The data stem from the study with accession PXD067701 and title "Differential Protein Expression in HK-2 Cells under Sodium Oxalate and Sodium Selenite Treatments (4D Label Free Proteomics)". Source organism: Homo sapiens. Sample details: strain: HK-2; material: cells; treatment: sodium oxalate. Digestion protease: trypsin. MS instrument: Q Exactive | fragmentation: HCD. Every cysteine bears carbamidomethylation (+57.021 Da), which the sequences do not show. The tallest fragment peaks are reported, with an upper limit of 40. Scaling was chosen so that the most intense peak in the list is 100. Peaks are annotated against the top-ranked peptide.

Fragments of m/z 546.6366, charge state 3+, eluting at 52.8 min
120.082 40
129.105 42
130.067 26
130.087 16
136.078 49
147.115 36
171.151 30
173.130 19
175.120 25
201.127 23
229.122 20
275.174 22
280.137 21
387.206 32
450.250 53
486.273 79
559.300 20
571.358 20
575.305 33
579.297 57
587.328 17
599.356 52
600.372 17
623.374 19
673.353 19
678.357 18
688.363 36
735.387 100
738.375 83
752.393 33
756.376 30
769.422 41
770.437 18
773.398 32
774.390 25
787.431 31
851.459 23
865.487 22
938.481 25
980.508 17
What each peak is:
129.105 y1-H2O
130.087 y1-NH3
136.078 Imm-Y
147.115 y1
387.206 b3
486.273 b4
571.358 a5
575.305 y5
599.356 b5
738.375 y6
769.422 b7-H2O
787.431 b7
851.459 y7
938.481 y8
Likeliest peptide: RTEVLTSLYEEAVK
Probability: 99%
Precursor error: +12.7 ppm | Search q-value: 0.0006 | From protein: Alpha-2-macroglobulin (A2M, Q7SIH1) | Residues: 1200-1213 | Species: Bos taurus | Order not fixed by the main ion series: R1-E3, E10-V13